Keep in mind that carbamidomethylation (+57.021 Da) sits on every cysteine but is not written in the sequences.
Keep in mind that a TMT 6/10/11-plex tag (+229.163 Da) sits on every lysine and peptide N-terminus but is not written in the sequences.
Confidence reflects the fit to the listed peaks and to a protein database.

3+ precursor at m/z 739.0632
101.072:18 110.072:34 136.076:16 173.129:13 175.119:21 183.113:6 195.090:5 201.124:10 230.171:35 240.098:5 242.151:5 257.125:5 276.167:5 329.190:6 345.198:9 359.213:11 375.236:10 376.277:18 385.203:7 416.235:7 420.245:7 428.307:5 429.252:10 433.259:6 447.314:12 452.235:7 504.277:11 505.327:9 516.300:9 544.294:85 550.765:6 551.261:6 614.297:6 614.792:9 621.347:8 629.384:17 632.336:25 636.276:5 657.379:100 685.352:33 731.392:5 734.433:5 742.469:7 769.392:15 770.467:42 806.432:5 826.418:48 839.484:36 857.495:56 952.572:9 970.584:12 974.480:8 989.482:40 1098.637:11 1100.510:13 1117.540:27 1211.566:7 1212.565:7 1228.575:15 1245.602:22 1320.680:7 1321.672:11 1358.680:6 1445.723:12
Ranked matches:
#1 EGQLISIQQYGHQEVTR, 99%
Molecular formula: C93[13C]4H156N27[15N]O31
Calculated mass: 2214.1596 Da
Error: +3.7 ppm
Source protein: Fibronectin (FN1, P02751)
Position in protein: 678-694
Protein's organism: Homo sapiens
Measured neutral mass: 2214.168 Da
Specificity: one end was not made by the enzyme
Order not fixed by the main ion series: none
Matched peaks: 657.379 [b4]; 544.294 [b3]; 857.495 [b6]; 826.418 [y7]; 770.467 [b5]; 989.482 [y8]; 839.484 [b6-H2O]; 230.171 [cleaved tag]; 110.072 [Imm-H]; 1117.540 [y9]; 632.336 [y5]; 1245.602 [y10]; 175.119 [y1]; 101.072 [Imm-Q]; 629.384 [a4]; 136.076 [Imm-Y]; 769.392 [y6]; 1228.575 [y10-NH3]; 173.129 [int. IS-CO]; 1100.510 [y9-NH3]; 1445.723 [y12]; 970.584 [b7]; 1098.637 [b8]; 359.213 [b1]; 504.277 [y4]; 201.124 [int. IS]; 375.236 [y3]; 614.792 [y10-NH3^2+]; 516.300 [a3]; 952.572 [b7-H2O]; 742.469 [a5]; 385.203 [y6^2+]; 416.235 [b2]; 614.297 [y10-H2O^2+]; 1358.680 [y11]; 183.113 [int. IS-H2O]; 550.765 [y9-NH3^2+]; 195.090 [int. GH]; 276.167 [y2]; 242.151 [int. QL]; 257.125 [int. QQ]

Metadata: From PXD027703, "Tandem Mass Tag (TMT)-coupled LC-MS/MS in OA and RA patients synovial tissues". Sample from Homo sapiens. Conditions of this sample: run type: fraction series; material: synovial tissue; mixed groups: rheumatoid arthritis pools and osteoarthritis pools; extract: high pH reversed-phase peptide fraction. Proteins were cut into peptides with trypsin. How were the spectra acquired? On Q Exactive, using HCD.